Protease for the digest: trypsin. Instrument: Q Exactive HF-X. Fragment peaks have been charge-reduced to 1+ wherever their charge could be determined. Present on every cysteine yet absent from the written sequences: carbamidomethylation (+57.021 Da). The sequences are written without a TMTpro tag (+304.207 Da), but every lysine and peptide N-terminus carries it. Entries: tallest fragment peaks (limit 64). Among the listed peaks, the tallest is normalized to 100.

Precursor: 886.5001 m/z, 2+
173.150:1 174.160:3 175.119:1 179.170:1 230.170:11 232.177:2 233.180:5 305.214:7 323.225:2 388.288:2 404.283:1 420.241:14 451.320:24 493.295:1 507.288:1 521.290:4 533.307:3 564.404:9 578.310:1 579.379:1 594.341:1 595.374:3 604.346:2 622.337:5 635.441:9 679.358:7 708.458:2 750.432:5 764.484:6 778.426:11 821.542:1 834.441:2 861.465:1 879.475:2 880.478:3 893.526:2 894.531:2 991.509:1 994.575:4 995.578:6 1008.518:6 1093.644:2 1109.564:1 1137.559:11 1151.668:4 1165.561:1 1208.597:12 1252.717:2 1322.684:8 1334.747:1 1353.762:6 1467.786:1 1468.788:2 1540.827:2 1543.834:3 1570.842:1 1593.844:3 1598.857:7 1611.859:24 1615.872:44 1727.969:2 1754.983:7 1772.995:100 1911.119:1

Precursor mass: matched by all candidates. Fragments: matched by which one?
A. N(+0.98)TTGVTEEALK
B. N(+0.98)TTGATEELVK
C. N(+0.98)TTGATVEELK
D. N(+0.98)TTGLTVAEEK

A. Matching b and y ions: 16 for A, 6 for B, 8 for C and 6 for D.

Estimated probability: 99%
Fragment ions: y1 (451.32), y2 (564.40), y3 (635.44), y4 (764.48), y5 (893.53), y6 (994.58), y7 (1093.64), b1 (420.24), b2 (521.29), b3 (622.34), b4 (679.36), b5 (778.43), b6 (879.48), b7 (1008.52), b8 (1137.56), b9 (1208.60), y10-H2O (1334.75), b6-H2O (861.47), a2 (493.30), a3 (594.34), a5 (750.43), a8 (1109.56), whole tag (305.21)